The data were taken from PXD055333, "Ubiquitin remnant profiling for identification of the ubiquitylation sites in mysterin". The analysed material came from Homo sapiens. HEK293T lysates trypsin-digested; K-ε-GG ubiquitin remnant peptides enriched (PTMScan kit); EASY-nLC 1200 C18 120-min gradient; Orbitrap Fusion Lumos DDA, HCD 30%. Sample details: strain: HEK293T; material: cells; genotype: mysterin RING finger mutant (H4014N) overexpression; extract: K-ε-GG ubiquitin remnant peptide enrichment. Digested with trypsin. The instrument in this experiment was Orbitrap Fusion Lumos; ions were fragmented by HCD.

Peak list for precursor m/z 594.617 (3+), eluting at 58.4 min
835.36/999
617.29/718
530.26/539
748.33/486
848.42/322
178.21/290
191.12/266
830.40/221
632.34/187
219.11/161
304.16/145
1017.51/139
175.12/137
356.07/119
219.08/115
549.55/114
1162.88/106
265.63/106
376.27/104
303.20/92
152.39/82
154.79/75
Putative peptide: K(gg)FLEESVSMSPEER
P(correct): 99%
Modified residues: a diglycine remnant of ubiquitin on K1 | Theoretical neutral mass: 1780.8302 Da | Source protein: Ubiquitin carboxyl-terminal hydrolase isozyme L3 (UCHL3, P15374) | Protein positions: 121-134 | Observed mass: 1780.829 Da | Residues the ladder does not order: K1-E4, E5-S6, P11-E12
Peak identities: y1 175.12, internal SM 219.08, y4^2 265.63, y2 304.16, y4 530.26, y5 617.29, b4 632.34, y6 748.33, b6-18 830.40, y7 835.36, b6 848.42